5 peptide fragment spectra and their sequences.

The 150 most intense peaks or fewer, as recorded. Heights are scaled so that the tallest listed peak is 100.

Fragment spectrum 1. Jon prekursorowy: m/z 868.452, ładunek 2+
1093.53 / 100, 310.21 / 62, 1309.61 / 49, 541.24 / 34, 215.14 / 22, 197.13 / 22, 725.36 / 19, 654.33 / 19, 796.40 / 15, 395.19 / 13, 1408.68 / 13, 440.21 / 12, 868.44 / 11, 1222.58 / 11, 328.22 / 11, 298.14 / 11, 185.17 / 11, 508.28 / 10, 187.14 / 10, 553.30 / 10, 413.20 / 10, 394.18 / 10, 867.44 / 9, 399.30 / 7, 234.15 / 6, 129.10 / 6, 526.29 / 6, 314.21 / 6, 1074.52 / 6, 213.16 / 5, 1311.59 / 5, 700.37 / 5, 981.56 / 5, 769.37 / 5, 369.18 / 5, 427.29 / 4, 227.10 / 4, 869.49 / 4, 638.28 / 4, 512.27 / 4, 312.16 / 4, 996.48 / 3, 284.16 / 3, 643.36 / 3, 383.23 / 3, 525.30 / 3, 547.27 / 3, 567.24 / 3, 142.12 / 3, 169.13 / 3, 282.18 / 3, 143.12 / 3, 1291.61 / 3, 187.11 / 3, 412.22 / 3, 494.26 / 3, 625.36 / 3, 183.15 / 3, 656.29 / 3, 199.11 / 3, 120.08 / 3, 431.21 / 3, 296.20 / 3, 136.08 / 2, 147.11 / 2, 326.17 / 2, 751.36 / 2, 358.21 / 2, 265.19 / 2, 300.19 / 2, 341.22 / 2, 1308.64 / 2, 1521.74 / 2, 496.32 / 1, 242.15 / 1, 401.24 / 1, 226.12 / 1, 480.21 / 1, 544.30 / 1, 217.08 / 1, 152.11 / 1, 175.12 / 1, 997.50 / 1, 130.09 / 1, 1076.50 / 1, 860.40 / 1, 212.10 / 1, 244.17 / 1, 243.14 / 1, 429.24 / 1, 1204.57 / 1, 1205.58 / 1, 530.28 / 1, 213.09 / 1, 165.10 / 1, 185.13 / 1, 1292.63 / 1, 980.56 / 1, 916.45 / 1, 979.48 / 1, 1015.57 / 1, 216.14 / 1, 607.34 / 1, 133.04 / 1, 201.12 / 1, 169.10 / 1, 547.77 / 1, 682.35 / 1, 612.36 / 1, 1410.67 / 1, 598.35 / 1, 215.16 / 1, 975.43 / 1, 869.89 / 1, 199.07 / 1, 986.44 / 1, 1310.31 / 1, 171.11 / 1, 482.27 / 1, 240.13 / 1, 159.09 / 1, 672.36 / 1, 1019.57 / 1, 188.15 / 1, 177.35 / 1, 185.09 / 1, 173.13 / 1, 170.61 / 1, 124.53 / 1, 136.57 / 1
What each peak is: y(1) +K 147.11 | y(2) +S 234.15 | y(3) +C[Carbamidomethyl] 394.18 | y(4) +F 541.24 | y(5) +I 654.33 | y(6) +A 725.36 | y(7) +A 796.40 | y(9) +EA 996.48 | y(10) +P 1093.53 | y(10) 2+ 547.27 | y(11) +E 1222.58 | y(12) +S 1309.61 | y(13) +V 1408.68 | b(2) +LT 215.14 | b(3) +L 328.22 | b(4) +V 427.29 | y(1)-H2O 129.10 | y(1)-NH3 130.09 | y(10)-NH3 1076.50 | y(11)-H2O 1204.57 | y(12)-H2O 1291.61 | b(2)-H2O 197.13 | b(3)-H2O 310.21 | b(5)-H2O 496.32 | b(6)-H2O 625.36 | a(2) 187.14 | a(4) 399.30 | internal VS-H2O 169.10 | internal AI 185.13 | internal LV-CO 185.17 | internal VS 187.11 | internal SE-H2O 199.07 | internal EP-CO 199.11 | internal LV 213.16 | internal SE 217.08 | internal EP 227.10 | internal LVS-H2O 282.18 | internal TLV-H2O 296.20 | internal PEA 298.14 | internal LVS 300.19 | internal TLV 314.21 | internal PEAA 369.18 | internal TLVS 401.24 | internal VSEP 413.20 | internal LVSE 429.24 | internal PEAAA 440.21 | internal PEAAAI 553.30 | Imm-F 120.08 | Imm-C(cam) 133.04
Leading candidate: LTLVSEPEAAAIFC[Carbamidomethyl]SK (near certain)

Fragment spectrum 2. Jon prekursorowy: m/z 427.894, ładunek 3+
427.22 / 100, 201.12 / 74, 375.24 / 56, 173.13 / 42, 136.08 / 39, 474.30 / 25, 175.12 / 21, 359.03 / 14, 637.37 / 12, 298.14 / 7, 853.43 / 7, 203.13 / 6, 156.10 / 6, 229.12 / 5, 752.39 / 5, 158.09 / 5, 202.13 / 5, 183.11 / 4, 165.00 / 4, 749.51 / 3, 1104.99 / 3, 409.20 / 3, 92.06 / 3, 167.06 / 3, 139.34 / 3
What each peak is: y(1) +R 175.12 | y(3) +SL 375.24 | y(4) +V 474.30 | y(5) +Y 637.37 | y(6) +D 752.39 | y(7) +T 853.43 | b(2) +DI 229.12 | y(1)-NH3 158.09 | b(3)-H2O 298.14 | a(2) 201.12 | Imm-Y 136.08 | a(2) 13C 202.13
Leading candidate: DISLTDYVSLR (near certain)

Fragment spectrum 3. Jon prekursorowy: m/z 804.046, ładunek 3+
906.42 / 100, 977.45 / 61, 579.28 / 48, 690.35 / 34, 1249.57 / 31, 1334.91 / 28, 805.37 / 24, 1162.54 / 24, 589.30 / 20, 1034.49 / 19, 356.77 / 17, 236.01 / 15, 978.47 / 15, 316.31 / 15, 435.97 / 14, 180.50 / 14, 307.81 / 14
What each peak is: y(6) 589.30 | y(7) +T 690.35 | y(9) +TD 906.42 | y(10) +A 977.45 | y(12) +GQ 1162.54 | y(13) +S 1249.57 | b(5) 579.28
Leading candidate: SKFTDPGSNVQSGQATDTSQGAAR (very likely)

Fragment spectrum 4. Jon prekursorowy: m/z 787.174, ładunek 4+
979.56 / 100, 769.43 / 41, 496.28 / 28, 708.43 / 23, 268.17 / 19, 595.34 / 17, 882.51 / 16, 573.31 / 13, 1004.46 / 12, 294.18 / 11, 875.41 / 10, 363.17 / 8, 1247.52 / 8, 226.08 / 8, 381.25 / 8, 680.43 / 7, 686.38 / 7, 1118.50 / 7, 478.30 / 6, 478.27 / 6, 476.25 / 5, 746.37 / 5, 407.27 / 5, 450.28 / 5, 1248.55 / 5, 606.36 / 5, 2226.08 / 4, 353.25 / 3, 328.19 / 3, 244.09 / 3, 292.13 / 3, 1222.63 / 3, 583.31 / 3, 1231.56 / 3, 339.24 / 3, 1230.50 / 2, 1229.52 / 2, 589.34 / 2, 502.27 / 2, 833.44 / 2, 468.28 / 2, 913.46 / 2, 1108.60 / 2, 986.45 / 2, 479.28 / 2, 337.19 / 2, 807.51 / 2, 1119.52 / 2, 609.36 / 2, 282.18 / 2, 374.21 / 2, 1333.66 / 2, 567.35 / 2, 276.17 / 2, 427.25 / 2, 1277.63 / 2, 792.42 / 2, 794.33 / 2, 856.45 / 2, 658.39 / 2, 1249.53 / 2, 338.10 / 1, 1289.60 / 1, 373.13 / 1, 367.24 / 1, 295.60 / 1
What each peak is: y(2) +FK 294.18 | y(3) +I 407.27 | y(4) +A 478.30 | y(5) +Q 606.36 | y(6) +Y 769.43 | y(7) +I 882.51 | y(8) +P 979.56 | y(9) +E 1108.60 | y(10) +N 1222.63 | y(18) 2226.08 | y(22) 2+ 1333.66 | b(4) 381.25 | b(7) +VLD 708.43 | b(8) +V 807.51 | y(2)-H2O 276.17 | y(5)-NH3 589.34 | a(4) 353.25 | a(7) 680.43 | internal EN-H2O 226.08 | internal EN 244.09 | internal PAV 268.17 | internal LPA 282.18 | internal YQ 292.13 | internal VLD 328.19 | internal PLK 339.24 | internal YQA 363.17 | internal PIY 374.21 | internal VLDV 427.25 | internal PLKE 468.28 | internal IYQA 476.25 | internal PAVLD 496.28 | internal PIYQ 502.27 | internal PIYQA 573.31 | internal PLKED 583.31 | internal PAVLDV 595.34 | internal PIYQAI 686.38 | internal PLKEDY 746.37
Leading candidate: VLPAVLDVLPLKEDYEENEPIYQAIFK (near certain)

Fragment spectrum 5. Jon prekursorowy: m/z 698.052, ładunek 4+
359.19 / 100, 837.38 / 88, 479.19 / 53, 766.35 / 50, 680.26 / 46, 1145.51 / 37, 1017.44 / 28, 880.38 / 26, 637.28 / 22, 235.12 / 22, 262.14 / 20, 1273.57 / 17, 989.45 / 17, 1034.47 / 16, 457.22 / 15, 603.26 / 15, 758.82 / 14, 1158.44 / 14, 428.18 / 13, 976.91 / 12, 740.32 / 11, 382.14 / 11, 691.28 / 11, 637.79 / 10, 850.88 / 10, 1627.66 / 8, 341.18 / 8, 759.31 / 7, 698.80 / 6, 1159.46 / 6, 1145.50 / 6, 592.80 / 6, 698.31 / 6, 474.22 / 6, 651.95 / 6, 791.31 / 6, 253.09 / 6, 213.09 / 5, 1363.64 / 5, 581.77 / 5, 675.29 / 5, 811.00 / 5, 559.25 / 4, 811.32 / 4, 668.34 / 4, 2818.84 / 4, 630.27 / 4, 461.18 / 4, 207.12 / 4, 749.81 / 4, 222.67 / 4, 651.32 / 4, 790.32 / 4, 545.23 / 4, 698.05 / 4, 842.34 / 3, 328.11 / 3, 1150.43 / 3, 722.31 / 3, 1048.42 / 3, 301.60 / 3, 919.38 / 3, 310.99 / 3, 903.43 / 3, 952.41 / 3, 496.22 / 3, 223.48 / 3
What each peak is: y(2) +DK 262.14 | y(3) +P 359.19 | y(4) +D 474.22 | y(5) +E 603.26 | y(6) +H 740.32 | y(7) +P 837.38 | y(8) +D 952.41 | y(9) 2+ +H 545.23 | y(14) 2+ 758.82 | y(18) 3+ 675.29 | b(4) 457.22 | b(6) +PP 651.32 | b(7) +D 766.35 | b(8) +N 880.38 | b(9) +H 1017.44 | b(10) +Q 1145.51 | b(11) +Q 1273.57 | b(11) 2+ 637.28 | b(16) 2+ 850.88 | b(18) 2+ +HD 976.91 | b(22) 3+ 811.00 | y(3)-H2O 341.18 | y(6)-H2O 722.31 | y(14)-H2O 2+ 749.81 | y(15)-NH3 1627.66 | a(9) 989.45 | internal PH-CO 207.12 | internal PD 213.09 | internal PH 235.12 | internal DH 253.09 | internal HED 382.14 | internal PGSAD 428.18 | internal DPHE 479.19 | y(14) 2+ 13C 759.31
Leading candidate: DGQRPPDNHQQPGSADHDPHEDPDK (near certain)

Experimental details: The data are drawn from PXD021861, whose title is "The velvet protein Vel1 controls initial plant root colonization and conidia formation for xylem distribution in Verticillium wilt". The origin of the sample is Verticillium dahliae JR2. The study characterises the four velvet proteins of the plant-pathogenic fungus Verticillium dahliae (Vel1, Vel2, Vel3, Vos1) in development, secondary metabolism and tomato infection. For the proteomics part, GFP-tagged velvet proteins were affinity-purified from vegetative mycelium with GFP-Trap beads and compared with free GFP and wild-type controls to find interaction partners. enzyme=trypsin. Spectrometer: Q Exactive HF. The peak lists were processed by MaxQuant, which moves fragments of known charge to their 1+ m/z.